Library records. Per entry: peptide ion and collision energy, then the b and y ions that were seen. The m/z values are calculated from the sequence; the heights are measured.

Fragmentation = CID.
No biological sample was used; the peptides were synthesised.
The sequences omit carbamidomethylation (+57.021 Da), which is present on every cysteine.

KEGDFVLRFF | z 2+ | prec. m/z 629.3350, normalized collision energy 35
258.14 70 (b2)
313.15 140 (y2)
315.17 30 (b3)
341.21 10 (y5++)
395.21 30 (b7++)
414.74 30 (y6++)
430.19 390 (b4)
469.26 310 (y3)
472.26 30 (y7++)
473.26 340 (b8++)
546.80 780 (b9++)
565.29 70 (y9++)
577.26 100 (b5)
582.34 430 (y4)
676.33 130 (b6)
681.41 340 (y5)
789.41 130 (b7)
828.48 1000 (y6)
943.50 90 (y7)
945.52 130 (b8)
1000.53 840 (y8)
1092.58 70 (b9)
1129.57 850 (y9)

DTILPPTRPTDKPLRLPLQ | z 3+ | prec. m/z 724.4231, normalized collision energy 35
330.17 60 (b3)
443.25 30 (b4)
447.76 10 (b8++)
482.82 30 (y8++)
626.40 20 (y5)
637.36 10 (b6)
668.37 10 (b12++)
716.89 20 (b13++)
816.48 60 (y14++)
836.54 50 (y7)
865.01 1000 (y15++)
894.50 10 (b8)
908.03 10 (b16++)
921.55 150 (y16++)
956.55 60 (b17++)
964.63 30 (y8)
978.09 10 (y17++)
1013.10 210 (b18++)

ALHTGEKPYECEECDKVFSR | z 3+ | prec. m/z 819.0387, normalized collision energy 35
262.15 10 (y2)
322.19 70 (b3)
369.20 20 (b7++)
409.22 90 (y3)
417.73 10 (b8++)
423.24 40 (b4)
456.22 50 (y7++)
480.26 10 (b5)
508.29 110 (y4)
520.75 40 (y8++)
563.78 20 (b10++)
585.27 30 (y9++)
609.30 80 (b6)
636.38 200 (y5)
643.80 50 (b11++)
665.28 150 (y10++)
708.32 40 (b12++)
729.80 40 (y11++)
737.39 90 (b7)
751.41 1000 (y6)
772.84 70 (b13++)
811.33 280 (y12++)
852.85 30 (b14++)
859.86 300 (y13++)
910.37 110 (b15++)
911.44 130 (y7)
923.91 250 (y14++)
974.41 40 (b16++)
988.43 60 (y15++)
997.51 20 (b9)
1016.94 630 (y16++)
1023.95 50 (b17++)
1040.48 70 (y8)
1067.46 710 (y17++)
1097.48 50 (b18++)
1126.55 70 (b10)
1135.99 110 (y18++)
1141.00 30 (b19++)
1169.53 50 (y9)
1329.56 40 (y10)
1415.63 20 (b12)
1458.60 20 (y11)
1544.67 20 (b13)
1718.71 20 (y13)

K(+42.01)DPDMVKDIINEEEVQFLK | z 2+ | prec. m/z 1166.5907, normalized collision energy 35
407.27 30 (y3)
535.32 40 (y4)
599.31 10 (b10++)
629.26 20 (b5)
634.39 40 (y5)
728.33 90 (b6)
763.43 20 (y6)
802.93 20 (y13++)
852.46 20 (y14++)
856.42 20 (b7)
892.48 50 (y7)
917.98 60 (y15++)
963.46 20 (b16++)
971.45 40 (b8)
975.50 10 (y16++)
1021.52 40 (y8)
1024.02 1000 (y17++)
1037.00 30 (b17++)
1081.54 30 (y18++)
1084.53 80 (b9)
1093.54 20 (b18++)
1135.56 220 (y9)
1197.62 40 (b10)
1248.65 120 (y10)
1311.66 20 (b11)
1361.73 100 (y11)
1440.70 10 (b12)
1476.76 150 (y12)
1569.75 30 (b13)
1604.85 140 (y13)
1698.79 30 (b14)
1703.92 30 (y14)
1797.86 30 (b15)
1834.96 50 (y15)
1925.92 20 (b16)

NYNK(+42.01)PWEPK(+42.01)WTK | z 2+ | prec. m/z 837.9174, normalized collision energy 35
248.16 10 (y2)
278.11 20 (b2)
392.16 30 (b3)
434.24 30 (y3)
557.29 20 (y8++)
562.26 420 (b4)
642.34 60 (y9++)
659.31 20 (b5)
699.36 140 (y10++)
701.40 320 (y5)
780.90 40 (y11++)
830.44 40 (y6)
974.44 120 (b7)
1016.52 30 (y7)
1113.57 1000 (y8)
1241.59 30 (b9)
1283.68 80 (y9)
1397.72 30 (y10)
1427.67 40 (b10)
1528.72 20 (b11)